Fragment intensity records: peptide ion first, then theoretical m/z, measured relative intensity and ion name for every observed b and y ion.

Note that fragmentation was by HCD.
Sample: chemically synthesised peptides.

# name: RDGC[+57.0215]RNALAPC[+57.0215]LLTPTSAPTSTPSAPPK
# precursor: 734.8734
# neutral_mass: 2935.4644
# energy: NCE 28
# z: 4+
#M/Z	I [%]	label
147.113	5	y1
171.113	7	y3 2+
244.166	5	y2
341.218	20	y3
424.529	2	b11 3+
462.224	4	b12 3+
491.764	49	y10 2+
499.919	3	b13 3+
507.749	4	b9 2+
527.282	4	y11 2+
533.601	26	b14 3+
596.340	14	y6
636.290	11	b11 2+
669.849	18	y14 2+
692.832	26	b12 2+
718.358	3	b20 3+
720.372	4	y15 2+
749.374	37	b13 2+
784.420	9	y8
799.898	100	b14 2+
885.468	11	y9
898.948	7	b16 2+
942.464	15	b17 2+
943.453	8	b8
977.983	42	b18 2+
982.520	65	y10
1053.557	4	y11
1338.690	8	y14

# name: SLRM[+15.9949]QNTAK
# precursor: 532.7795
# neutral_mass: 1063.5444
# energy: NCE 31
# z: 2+
#M/Z	I [%]	label
147.113	100	y1
201.123	8	b2
218.150	29	y2
319.198	30	y3
424.208	27	b7 2+
433.241	10	y4
459.727	6	b8 2+
746.361	7	b6
847.409	29	b7
918.446	64	b8

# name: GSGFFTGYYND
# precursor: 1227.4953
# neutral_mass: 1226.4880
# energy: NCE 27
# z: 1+
#M/Z	I [%]	label
248.088	27	y2
349.151	16	b4
411.151	48	y3
496.219	16	b5
574.214	18	y4
597.267	38	b6
631.236	26	y5
654.288	28	b7
732.284	100	y6
817.352	96	b8
879.352	44	y7
980.415	59	b9
1026.420	6	y8
1083.442	7	y9
1094.458	19	b10

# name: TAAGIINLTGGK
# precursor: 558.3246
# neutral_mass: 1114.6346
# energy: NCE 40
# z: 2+
#M/Z	I [%]	label
147.113	46	y1
173.092	100	b2
204.134	25	y2
244.129	18	b3
261.156	30	y3
301.151	18	b4
362.203	48	y4
475.287	24	y5
589.330	37	y6
702.414	42	y7
872.520	16	y9
943.557	17	y10

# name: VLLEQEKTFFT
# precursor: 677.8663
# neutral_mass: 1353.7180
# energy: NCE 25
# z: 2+
#M/Z	I [%]	label
120.066	24	y1
213.160	100	b2
267.134	62	y2
326.244	29	b3
414.202	3	y3
450.727	5	y7 2+
455.286	20	b4
471.269	4	b8 2+
515.248	9	y8 2+
515.250	9	y4
544.803	12	b9 2+
571.790	26	y9 2+
583.345	9	b5
618.337	14	b10 2+
628.332	12	y10 2+
643.345	17	y5
712.388	13	b6
772.388	29	y6
840.483	9	b7
900.446	43	y7
941.530	29	b8
1029.489	69	y8
1088.599	80	b9
1142.573	84	y9
1235.667	19	b10
1255.657	7	y10

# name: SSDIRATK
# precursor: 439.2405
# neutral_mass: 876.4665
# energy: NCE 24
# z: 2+
#M/Z	I [%]	label
147.113	100	y1
175.071	35	b2
248.160	8	y2
290.098	12	b3
294.695	34	y5 2+
352.208	23	y6 2+
395.725	38	y7 2+
475.299	13	y4
559.283	11	b5
588.383	36	y5
630.321	8	b6
703.410	61	y6
731.368	39	b7
790.442	18	y7

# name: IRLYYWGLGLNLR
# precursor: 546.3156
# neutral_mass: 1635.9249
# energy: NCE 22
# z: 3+
#M/Z	I [%]	label
175.119	2	y1
258.169	2	y4 2+
286.679	4	y5 2+
288.203	3	y2
343.221	11	y6 2+
371.732	7	y7 2+
402.246	16	y3
448.245	10	b6 2+
464.772	6	y8 2+
476.756	20	b7 2+
515.330	18	y4
533.298	11	b8 2+
561.808	6	b9 2+
572.352	100	y5
684.377	1	y11 2+
685.436	13	y6
709.403	24	b5
742.457	32	y7
895.482	13	b6
928.536	1	y8
952.504	45	b7
1065.588	4	b8
1122.609	4	b9